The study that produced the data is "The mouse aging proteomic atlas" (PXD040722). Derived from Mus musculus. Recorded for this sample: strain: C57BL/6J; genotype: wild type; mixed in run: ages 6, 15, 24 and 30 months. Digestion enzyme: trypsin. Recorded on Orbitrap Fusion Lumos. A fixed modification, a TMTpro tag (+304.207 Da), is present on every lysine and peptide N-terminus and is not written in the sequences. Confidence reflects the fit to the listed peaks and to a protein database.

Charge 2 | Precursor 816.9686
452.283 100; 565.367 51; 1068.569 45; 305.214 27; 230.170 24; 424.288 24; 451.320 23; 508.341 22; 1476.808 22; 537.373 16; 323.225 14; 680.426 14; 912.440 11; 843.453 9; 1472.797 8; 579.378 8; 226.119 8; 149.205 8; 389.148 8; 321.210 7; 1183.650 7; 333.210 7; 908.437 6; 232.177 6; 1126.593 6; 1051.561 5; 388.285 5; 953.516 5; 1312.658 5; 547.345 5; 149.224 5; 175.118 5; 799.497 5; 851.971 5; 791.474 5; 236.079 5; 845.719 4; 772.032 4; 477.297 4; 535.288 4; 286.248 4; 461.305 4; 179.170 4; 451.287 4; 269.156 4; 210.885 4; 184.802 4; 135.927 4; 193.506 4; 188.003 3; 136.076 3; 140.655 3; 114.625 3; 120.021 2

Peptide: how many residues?
Number of residues: 9.

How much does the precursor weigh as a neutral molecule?
The expression (m/z − 1.00728) × 2 evaluates to 1631.923 Da.

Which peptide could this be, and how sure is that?
FIPQM[+31.9898]TAGK - probable

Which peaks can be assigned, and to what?
y1 at 451.32 | y2 at 508.34 | y3 at 579.38 | y4 at 680.43 | y5 at 843.45 | y7 at 1068.57 | b1 at 452.28 | b2 at 565.37 | b5 at 953.52 | a1 at 424.29 | a2 at 537.37 | int. PQ at 226.12 | int. PQM[+31.9898] at 389.15 | cleaved tag at 305.21